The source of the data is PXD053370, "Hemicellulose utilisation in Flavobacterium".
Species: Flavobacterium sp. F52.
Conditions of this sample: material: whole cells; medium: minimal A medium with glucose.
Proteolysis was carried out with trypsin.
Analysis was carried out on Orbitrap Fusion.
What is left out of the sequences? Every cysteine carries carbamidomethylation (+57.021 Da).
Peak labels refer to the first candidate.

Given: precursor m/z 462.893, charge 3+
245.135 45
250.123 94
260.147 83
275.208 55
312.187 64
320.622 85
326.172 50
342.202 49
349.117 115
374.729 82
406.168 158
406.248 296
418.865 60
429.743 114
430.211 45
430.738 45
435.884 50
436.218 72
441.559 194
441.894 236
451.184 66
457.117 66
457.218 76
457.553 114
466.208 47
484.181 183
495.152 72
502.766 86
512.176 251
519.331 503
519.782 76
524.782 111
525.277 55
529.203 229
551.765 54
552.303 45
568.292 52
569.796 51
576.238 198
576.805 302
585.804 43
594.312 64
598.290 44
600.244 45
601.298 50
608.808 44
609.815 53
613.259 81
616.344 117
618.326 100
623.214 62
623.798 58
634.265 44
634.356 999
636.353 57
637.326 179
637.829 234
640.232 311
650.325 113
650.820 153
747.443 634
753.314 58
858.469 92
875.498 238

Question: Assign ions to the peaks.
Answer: y2 (275.21); internal-LDL (342.20); b3 (349.12); internal-NYQ (406.17); y3 (406.25); y7-NH3++ (429.74); parent-CH4SO+++ (441.56); parent-CH4SO+++ isotope (441.89); parent-NH3+++ (457.22); parent-NH3+++ isotope (457.55); a4 (484.18); b4-NH3 (495.15); b4 (512.18); y4 (519.33); y8++ (519.78); y9-NH3++ (568.29); b5-CH4SO (576.24); y9++ (576.81); y5-H2O (616.34); y10-CH4SO++ (618.33); b5-NH3 (623.21); y5 (634.36); b5 (640.23); y10++ (650.33); y6 (747.44); b6 (753.31); y7-NH3 (858.47); y7 (875.50)

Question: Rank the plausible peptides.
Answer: SM(ox)NYQLDLMKK, 99%

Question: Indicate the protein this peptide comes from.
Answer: tRNA (Cmo5U34)-methyltransferase (cmoA, A0AAC9D1T9, Flavobacterium anhuiense), residues 203 to 213 (not unique: other genes encoding it, 2).

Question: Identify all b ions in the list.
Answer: b3, b4, b5 and b6.

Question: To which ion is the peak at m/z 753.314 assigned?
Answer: m/z 753.314 is assigned as b6, that is, the first 6 residues (SMNYQL), charge 1+.